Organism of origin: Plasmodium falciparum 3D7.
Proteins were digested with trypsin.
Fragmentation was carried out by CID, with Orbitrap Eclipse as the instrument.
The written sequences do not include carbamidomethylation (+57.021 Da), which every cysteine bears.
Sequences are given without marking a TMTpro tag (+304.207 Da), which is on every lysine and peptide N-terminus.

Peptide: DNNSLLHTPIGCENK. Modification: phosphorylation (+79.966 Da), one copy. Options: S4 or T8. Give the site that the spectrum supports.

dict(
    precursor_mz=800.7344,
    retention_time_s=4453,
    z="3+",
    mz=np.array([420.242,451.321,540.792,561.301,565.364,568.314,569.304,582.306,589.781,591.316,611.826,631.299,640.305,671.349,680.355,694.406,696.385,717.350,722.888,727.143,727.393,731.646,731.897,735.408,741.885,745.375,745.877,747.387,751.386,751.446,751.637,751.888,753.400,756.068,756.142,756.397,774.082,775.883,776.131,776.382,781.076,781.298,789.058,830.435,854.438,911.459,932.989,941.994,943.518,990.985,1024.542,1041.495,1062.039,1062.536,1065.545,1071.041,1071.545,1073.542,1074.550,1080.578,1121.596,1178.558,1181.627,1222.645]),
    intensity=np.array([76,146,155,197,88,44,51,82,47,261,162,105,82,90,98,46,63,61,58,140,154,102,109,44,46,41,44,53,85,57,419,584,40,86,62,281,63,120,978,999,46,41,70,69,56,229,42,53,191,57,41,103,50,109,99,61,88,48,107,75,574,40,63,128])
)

Result: site S4, DNNS[Phospho]LLHTPIGCENK. With the modification on S4 there is a fit to y8++ at 611.826, b6 at 1041.495 and y8 at 1222.645; with it on T8 there is not.

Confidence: confident, 99%
Matched peaks: 1121.596 = y7 | 591.316 = b8-H3PO4++ | 911.459 = y5 | 561.301 = y7++ | 943.518 = b6-H3PO4 | 611.826 = y8++ | 540.792 = b7-H3PO4++ | 451.321 = y1 | 1222.645 = y8 | 631.299 = b3-NH3 | 1041.495 = b6 | 680.355 = y9++ | 671.349 = y9-H2O++ | 565.364 = y2 | 640.305 = b8++ | 420.242 = b1 | 1080.578 = b7-H3PO4 | 830.435 = b5-H3PO4 | 696.385 = b10-H3PO4++ | 1181.627 = b8-H3PO4 | 717.350 = b4-H3PO4 | 990.985 = y14++ | 854.438 = y4 | 941.994 = y14-H3PO4++ | 589.781 = b7++ | 694.406 = y3 | 745.877 = b10++ isotope | 1024.542 = y6 | 745.375 = b10++ | 1178.558 = b7